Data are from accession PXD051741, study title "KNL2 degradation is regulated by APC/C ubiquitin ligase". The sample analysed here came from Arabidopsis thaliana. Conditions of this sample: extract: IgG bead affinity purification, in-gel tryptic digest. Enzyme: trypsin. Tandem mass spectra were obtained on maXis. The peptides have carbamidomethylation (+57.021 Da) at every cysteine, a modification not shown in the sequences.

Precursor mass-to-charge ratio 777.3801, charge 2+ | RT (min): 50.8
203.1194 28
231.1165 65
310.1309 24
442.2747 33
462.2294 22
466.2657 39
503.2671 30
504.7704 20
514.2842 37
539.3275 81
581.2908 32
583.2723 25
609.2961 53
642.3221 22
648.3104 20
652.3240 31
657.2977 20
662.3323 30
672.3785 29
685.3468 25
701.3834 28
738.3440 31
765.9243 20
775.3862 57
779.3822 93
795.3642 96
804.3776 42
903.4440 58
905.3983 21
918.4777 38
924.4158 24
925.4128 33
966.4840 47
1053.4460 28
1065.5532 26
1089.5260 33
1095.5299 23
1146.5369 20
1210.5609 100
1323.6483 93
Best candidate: VMIDESNLADYVGK [99%]
Modifications: none | Elemental formula: C67H108N16O24S | Intensity explained: 32% | Backbone bonds with an ion: 7 of 13 | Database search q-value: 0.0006 | Measured neutral mass: 1552.746 Da
Assignments: 203.1194 is a2+, 231.1165 is b2+, 466.2657 is y4+, 581.2908 is y5+, 652.3240 is y6+, 657.2977 is b6-H2O+, 662.3323 is y12++, 966.4840 is y9+, 1095.5299 is y10+, 1210.5609 is y11+, 1323.6483 is y12+